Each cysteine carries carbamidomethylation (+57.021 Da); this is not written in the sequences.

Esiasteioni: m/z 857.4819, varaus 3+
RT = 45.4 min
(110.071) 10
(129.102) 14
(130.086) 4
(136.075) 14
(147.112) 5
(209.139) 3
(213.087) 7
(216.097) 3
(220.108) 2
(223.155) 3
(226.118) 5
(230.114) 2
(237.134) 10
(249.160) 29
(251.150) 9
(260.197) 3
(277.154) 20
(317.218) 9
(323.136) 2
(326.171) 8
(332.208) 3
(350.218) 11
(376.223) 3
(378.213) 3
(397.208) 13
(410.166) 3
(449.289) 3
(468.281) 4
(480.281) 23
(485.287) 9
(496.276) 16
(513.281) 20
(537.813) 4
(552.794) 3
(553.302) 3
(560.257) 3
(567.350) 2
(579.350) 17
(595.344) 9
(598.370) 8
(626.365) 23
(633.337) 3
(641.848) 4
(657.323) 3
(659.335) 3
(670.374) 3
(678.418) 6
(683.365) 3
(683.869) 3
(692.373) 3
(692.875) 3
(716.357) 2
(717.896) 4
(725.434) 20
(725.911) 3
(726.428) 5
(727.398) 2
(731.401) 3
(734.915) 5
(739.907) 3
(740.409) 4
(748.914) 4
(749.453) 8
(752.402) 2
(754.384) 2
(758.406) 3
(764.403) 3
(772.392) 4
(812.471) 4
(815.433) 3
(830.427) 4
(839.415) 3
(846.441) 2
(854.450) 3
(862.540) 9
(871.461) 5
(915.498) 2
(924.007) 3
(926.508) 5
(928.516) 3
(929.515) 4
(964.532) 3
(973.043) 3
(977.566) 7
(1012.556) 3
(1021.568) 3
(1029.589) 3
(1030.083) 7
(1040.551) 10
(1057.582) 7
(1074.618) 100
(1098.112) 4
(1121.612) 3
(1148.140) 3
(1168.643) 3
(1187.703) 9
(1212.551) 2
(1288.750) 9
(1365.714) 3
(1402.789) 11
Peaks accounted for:
y1	147.11
y2	260.20
y3	317.22
y4	480.28
y5	579.35
y6	678.42
y7	749.45
y8	862.54
y9	977.57
y10	1074.62
y10++	537.81
y11	1187.70
y12	1288.75
y13	1402.79
y18++	973.04
y19++	1029.59
y20++	1098.11
b2	277.15
b3	376.22
b4	513.28
b5	626.37
b6	725.43
b7	812.47
b8	926.51
b9	1040.55
b10	1168.64
b11++	641.85
b12++	692.37
b13++	748.91
y1-H2O	129.10
y1-NH3	130.09
y10-NH3	1057.58
y18-NH3++	964.53
b11-NH3++	633.34
b12-H2O	1365.71
b12-H2O++	683.37
b13-H2O++	739.91
b15-NH3++	846.44
a2	249.16
a4	485.29
a5	598.37
a9	1012.56
int. VH-CO	209.14
int. PD	213.09
int. NT	216.10
int. HL-CO	223.16
int. VH	237.13
int. HL	251.15
int. LPD	326.17
int. IVH	350.22
int. PDLA	397.21
int. VHLV	449.29
int. PDLAV	496.28
int. PDLAVV	595.34
imm H	110.07
imm Y	136.08
b12-H2O++ M+1	683.87
b12++ M+1	692.88
b13-H2O++ M+1	740.41
y19++ M+1	1030.08
Peptide matches:
#1 YIVHLVSNNKNTLPDLAVVYGLK | secure, 99%
Modified residues: none; Formula: C119H192N30O33; Calculated monoisotopic mass: 2569.4268 Da; Precursor error: -1.1 ppm; Matched intensity: 82%; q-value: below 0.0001; Protein match: RagB/SusD family nutrient uptake outer membrane protein (CUB97_06185, A0A2M8M9H4); Location: 225-247; Protein's organism: Prevotella intermedia; Residues the ladder does not order: Y1-I2

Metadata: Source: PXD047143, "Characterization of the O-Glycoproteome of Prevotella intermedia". The sample was prepared from Prevotella intermedia ATCC 25611 = DSM 20706. Sample conditions: strain: ATCC 25611. Cleavage enzyme: trypsin. Which instrument? Orbitrap Fusion Lumos.